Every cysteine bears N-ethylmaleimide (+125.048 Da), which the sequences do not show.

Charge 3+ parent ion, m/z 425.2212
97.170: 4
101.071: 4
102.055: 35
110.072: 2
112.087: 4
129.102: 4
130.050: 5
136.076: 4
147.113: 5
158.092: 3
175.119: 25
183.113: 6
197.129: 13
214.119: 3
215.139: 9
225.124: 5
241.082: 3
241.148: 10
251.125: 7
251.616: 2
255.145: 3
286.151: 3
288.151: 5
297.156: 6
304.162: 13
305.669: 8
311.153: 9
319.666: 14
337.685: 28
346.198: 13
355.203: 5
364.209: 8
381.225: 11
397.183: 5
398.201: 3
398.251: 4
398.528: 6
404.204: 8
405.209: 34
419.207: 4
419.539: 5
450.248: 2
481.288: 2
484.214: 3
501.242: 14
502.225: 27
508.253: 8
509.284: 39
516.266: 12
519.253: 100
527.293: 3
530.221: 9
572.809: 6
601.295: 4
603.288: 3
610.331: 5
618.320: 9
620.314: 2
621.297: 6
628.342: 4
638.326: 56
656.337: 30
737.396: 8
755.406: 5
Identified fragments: 175.119 = y1 +R; 304.162 = y2 +E; 405.209 = y3 +T; 519.253 = y4 +N; 618.320 = y5 +V; 516.266 = y8++ +RQE; 572.809 = y9++ +L; 527.293 = b4; 656.337 = b5 +E; 755.406 = b6 +V; 158.092 = y1-NH3; 286.151 = y2-H2O; 501.242 = y4-H2O; 502.225 = y4-NH3; 251.125 = y4-H2O++; 251.616 = y4-NH3++; 601.295 = y5-NH3; 225.124 = b2-H2O; 381.225 = b3-H2O; 509.284 = b4-H2O; 255.145 = b4-H2O++; 638.326 = b5-H2O; 319.666 = b5-H2O++; 737.396 = b6-H2O; 102.055 = a1; 215.139 = a2; 628.342 = a5; 214.119 = int(VN); 398.251 = int(LRQ); 101.071 = imm(Q); 112.087 = imm(R-NH3)
ID: ELRQEVNTER - secure
Modified residues: none; Elemental formula: C51H88N18O20; Theoretical neutral mass: 1272.6422 Da; Precursor mass error: -0.4 ppm; Intensity explained: 70%

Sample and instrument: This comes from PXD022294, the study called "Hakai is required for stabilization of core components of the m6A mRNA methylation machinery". Source species: Drosophila melanogaster. Protease used: trypsin. The mass spectrometer used was Q Exactive Plus, with HCD as the fragmentation method.